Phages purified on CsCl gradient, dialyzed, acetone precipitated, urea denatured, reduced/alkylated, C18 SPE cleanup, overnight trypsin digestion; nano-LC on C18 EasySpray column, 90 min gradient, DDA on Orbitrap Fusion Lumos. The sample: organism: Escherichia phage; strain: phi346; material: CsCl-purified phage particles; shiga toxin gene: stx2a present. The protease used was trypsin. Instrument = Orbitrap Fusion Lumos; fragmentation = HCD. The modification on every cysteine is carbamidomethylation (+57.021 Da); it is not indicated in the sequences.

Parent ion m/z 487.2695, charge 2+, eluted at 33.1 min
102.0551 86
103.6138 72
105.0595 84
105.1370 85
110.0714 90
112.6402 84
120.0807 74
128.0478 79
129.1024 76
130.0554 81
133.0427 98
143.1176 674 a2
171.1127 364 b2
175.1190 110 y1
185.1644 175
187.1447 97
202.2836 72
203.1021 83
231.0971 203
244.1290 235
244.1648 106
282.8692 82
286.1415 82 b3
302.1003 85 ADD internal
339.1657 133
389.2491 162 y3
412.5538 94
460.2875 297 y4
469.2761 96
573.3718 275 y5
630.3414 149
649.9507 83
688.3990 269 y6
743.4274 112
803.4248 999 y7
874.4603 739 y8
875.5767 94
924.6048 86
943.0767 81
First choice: VADDLATIR (prob. 0.99)
PTMs: none
Elemental formula: C41H72N12O15
Share of listed intensity explained: 58%
Bonds covered: 7 of 8
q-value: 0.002
Measured neutral mass: 972.524 Da